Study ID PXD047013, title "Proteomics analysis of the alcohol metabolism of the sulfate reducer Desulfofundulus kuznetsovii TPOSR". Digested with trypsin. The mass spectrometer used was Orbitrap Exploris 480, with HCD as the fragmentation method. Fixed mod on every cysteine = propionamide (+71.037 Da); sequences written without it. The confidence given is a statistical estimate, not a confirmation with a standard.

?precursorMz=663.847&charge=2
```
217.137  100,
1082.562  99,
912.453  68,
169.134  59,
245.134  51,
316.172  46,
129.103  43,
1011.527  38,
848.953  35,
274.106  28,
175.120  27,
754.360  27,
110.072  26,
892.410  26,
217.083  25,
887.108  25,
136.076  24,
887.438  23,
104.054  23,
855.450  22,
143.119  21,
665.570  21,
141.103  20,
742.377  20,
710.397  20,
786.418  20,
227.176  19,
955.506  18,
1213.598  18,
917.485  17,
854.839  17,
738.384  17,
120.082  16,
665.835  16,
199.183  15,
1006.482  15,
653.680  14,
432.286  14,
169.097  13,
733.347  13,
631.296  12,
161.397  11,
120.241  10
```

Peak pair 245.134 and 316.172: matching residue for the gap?
Gap: 71.038 | Match: alanine (A) | Residue mass: 71.037

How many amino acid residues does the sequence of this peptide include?
It contains 12 residues.

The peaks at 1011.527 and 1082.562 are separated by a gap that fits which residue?
Subtraction gives 71.035, which matches the residue mass of alanine (A) (71.037).

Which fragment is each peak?
217.137 a2, 1082.562 y10, 912.453 y8, 245.134 b2, 316.172 b3, 129.103 y1-H2O, 1011.527 y9, 104.054 imm M, 710.397 y6, 1213.598 y11, 120.082 imm F, 432.286 y4

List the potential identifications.
IMAVSDMFTALK (confident)

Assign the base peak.
The ion a2 gives the peak at m/z 217.137; it corresponds to the first 2 residues (IM), charge 1+, minus CO.

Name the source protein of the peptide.
HD domain-containing protein (SAMN02745219_00186, A0A1M6ALR8, Desulfofundulus thermosubterraneus), residues 342 to 353.

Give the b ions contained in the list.
b2 and b3.

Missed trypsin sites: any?
Count: 0.